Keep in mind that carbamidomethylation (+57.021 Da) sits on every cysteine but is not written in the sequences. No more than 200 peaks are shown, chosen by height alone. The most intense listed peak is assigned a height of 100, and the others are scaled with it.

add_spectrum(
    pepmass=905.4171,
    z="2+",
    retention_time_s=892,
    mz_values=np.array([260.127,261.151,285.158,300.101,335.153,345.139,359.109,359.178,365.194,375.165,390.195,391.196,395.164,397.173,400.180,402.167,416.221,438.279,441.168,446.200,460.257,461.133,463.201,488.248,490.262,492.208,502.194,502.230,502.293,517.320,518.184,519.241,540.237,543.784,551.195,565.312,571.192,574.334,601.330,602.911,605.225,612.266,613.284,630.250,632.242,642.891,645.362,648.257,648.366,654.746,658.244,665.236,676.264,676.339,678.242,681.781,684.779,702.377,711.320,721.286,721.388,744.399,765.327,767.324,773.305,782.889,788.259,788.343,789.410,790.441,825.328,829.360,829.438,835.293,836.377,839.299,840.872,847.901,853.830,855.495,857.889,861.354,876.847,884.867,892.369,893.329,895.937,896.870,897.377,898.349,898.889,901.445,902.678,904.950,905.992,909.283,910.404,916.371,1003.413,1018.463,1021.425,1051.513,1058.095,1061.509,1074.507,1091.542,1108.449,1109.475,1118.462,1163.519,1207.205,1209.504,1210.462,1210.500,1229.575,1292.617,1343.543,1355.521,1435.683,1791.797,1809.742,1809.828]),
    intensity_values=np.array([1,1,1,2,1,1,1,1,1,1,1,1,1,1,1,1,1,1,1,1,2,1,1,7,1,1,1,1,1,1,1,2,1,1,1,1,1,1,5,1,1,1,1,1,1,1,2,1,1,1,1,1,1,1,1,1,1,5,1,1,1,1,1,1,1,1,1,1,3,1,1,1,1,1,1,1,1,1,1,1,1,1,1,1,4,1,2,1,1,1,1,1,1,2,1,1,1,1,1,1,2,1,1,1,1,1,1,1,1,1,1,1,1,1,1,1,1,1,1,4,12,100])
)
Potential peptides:
  PYGGLITSEGNMAEENK	90%
Formula: C76H120N20O29S
Calculated monoisotopic mass: 1808.8251 Da
Cleavages seen: 9 of 16
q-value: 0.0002
Fragment annotation:
261.151 → y(2)
390.195 → y(3)
519.241 → y(4)
892.369 → y(8)
1021.425 → y(9)
1108.449 → y(10)
1209.504 → y(11)
375.165 → b(4)
488.248 → b(5)
601.330 → b(6)
702.377 → b(7)
789.410 → b(8)
1003.413 → y(9)-H2O
460.257 → a(5)
1809.828 → precursor
1210.500 → y(11) iso1

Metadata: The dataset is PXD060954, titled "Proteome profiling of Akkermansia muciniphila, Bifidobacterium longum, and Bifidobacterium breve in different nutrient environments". Sample origin: Akkermansia muciniphila ATCC BAA-835. Conditions of this sample: strain: ATCC BAA-835; treatment: monoculture; medium: BHI base medium; material: cell pellet; time: 24 h. Cleaved with trypsin. Spectra were acquired on timsTOF Pro.